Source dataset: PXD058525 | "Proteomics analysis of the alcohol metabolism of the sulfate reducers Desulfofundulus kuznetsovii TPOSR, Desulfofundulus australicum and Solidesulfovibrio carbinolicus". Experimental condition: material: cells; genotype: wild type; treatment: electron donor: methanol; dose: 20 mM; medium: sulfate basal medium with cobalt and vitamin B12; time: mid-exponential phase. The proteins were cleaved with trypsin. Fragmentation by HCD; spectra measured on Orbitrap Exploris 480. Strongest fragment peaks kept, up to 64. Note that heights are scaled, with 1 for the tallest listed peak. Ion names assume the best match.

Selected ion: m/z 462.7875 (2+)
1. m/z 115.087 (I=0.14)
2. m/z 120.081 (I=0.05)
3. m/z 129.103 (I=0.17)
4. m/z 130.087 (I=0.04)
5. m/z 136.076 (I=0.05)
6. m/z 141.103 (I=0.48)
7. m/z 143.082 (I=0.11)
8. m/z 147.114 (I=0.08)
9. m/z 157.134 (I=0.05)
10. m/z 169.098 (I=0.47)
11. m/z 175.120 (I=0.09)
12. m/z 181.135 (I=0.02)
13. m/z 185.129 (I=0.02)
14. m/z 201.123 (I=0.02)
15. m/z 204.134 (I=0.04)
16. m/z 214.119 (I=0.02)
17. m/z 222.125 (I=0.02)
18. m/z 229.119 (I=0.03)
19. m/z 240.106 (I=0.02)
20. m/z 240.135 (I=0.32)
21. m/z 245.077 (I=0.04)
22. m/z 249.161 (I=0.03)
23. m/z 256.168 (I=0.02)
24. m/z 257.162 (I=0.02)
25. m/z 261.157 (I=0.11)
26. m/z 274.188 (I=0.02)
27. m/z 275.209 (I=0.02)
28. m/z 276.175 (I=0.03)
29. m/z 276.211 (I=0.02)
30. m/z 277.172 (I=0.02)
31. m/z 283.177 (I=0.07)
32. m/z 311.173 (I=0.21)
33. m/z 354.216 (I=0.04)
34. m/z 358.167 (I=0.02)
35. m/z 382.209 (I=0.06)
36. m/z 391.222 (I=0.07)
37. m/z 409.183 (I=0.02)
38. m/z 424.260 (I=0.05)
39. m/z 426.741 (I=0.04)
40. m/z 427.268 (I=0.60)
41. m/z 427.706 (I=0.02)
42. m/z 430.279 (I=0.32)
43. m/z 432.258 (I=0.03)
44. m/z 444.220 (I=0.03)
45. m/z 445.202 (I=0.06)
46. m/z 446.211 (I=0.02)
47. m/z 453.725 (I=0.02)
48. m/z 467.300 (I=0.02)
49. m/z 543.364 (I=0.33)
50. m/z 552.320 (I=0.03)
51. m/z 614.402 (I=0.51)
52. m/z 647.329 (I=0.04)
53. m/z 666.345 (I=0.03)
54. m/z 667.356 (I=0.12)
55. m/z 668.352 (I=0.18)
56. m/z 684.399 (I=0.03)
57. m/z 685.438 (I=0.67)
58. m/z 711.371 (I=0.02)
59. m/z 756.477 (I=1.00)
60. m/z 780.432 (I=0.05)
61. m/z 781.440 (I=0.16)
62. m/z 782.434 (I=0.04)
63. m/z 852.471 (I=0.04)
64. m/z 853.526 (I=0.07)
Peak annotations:
115.087: int. AA-CO
141.103: a2
143.082: int. AA
157.134: int. AL-CO
169.098: b2
175.120: y1
185.129: int. AL
214.119: int. AAA
222.125: b3-H2O
240.135: b3
256.168: int. AAL
257.162: y2-NH3
274.188: y2
283.177: a4
311.173: b4
354.216: a5
382.209: b5
424.260: int. PAAAL
427.268: y9(2+)
430.279: y4
543.364: y5
552.320: b7
614.402: y6
685.438: y7
756.477: y8
853.526: y9
Best hit: APAAALGVVR
Reliability: very strong
PTMs: none
Formula: C41H73N13O11
Precursor mass error: +5.6 ppm
Matched intensity: 76%
From protein: Uncharacterized protein (C3Y92_04605, A0A4P6HHG6)
Order not fixed by the main ion series: none